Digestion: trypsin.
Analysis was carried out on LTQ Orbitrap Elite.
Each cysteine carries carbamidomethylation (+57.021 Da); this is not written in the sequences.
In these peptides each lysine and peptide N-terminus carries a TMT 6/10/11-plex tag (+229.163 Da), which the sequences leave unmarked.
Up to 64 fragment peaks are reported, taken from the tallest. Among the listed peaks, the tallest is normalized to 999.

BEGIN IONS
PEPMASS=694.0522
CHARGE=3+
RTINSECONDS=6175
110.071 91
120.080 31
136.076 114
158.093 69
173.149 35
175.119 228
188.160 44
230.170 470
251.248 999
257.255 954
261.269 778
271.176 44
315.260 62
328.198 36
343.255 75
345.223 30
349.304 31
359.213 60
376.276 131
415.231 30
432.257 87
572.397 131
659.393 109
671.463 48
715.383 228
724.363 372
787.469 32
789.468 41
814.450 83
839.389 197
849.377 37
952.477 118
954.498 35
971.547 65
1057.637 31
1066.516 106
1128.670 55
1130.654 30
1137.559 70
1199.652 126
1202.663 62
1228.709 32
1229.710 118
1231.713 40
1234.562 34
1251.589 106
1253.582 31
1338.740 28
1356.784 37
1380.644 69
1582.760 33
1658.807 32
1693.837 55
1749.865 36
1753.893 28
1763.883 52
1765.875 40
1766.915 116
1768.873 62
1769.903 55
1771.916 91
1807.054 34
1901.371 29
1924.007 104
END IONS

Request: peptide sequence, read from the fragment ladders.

Given a precursor m/z of 694.0522 and a charge of 3+, the neutral mass equals 2079.135 Da.

y series from the C-terminal end, starting value H2O + H+ (19.018):
y1 175.119: +156.101 = R
y3 345.223: +170.104 = a gap (could be A + V, or G + L/I, in either order)
y4 432.257: +87.034 = S
y6 724.363: +292.106 = a gap (could be E + Y, in either order)
y7 839.389: +115.026 = D
y8 952.477: +113.088 = L/I
y9 1066.516: +114.039 = N
y10 1137.559: +71.043 = A
y11 1251.589: +114.030 = N
y12 1380.644: +129.055 = E
Gap between the last y ion and the whole peptide (MH+): 699.50 = a gap (could be K(+229.16) + L/I, after taking off the terminal +229.16, in either order)

b ladder, read from the N-terminal end, beginning with a proton (1.007):
b1 343.255: +342.248 = L/I with the terminal +229.16
b ion 1128.670: +785.415 = an unresolved gap
b ion 1356.784: +228.114 = a gap (could be D + L/I, or E + V, in either order)

Between the cleavages of b 343.255 and y 1380.644, by the precursor mass: 357.25 = K(+229.16)

These steps get as far as LKENANLD<gap 292.106>S<gap 170.104>R, leaving the gaps open. Mass does not tell L from I, so L stands for either.

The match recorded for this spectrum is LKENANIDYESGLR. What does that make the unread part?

- YE: calculated 292.106, observed 292.106
- GL: calculated 170.106, observed 170.104
The whole peptide comes to 2079.137 Da, against 2079.135 measured.

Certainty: 0.99
Annotation: y1 = 175.12, y3 = 345.22, y4 = 432.26, y6 = 724.36, y7 = 839.39, y8 = 952.48, y9 = 1066.52, y10 = 1137.56, y11 = 1251.59, y12 = 1380.64, b1 = 343.26, b6 = 1128.67, b8 = 1356.78, y1-NH3 = 158.09, y2-NH3 = 271.18, y3-NH3 = 328.20, y4-NH3 = 415.23, y11-NH3 = 1234.56, a1 = 315.26, immonium Y = 136.08, tag ion = 230.17